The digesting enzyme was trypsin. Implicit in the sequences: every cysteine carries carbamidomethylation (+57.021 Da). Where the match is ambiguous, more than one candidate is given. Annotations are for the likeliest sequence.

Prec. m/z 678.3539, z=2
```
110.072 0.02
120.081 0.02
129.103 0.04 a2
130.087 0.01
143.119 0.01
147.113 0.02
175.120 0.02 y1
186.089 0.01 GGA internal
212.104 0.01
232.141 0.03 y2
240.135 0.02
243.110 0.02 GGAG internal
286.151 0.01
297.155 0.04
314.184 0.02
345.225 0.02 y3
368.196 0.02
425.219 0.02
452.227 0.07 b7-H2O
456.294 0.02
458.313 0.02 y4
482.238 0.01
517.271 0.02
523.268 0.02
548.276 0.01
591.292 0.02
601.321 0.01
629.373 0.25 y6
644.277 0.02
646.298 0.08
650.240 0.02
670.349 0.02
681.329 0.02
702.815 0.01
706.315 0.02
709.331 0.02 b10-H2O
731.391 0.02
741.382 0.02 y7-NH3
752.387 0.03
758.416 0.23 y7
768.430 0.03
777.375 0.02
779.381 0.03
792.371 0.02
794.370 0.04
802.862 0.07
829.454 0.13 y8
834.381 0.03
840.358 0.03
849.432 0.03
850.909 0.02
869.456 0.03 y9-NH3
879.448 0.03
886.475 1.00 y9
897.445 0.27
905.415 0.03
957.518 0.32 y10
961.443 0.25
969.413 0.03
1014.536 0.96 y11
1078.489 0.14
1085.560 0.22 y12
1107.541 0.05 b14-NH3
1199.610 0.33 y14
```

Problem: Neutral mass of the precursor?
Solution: Mass (neutral) 1354.693 Da, computed as (m/z − 1.00728) × 2.

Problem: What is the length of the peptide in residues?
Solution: Residues: 16.

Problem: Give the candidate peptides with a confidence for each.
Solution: GVGGAGAGAEGNLIGR
Conf.: firm

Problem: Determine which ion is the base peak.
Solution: The identity of the m/z 886.475 peak is y9: the last 9 residues (GAEGNLIGR), charge 1+.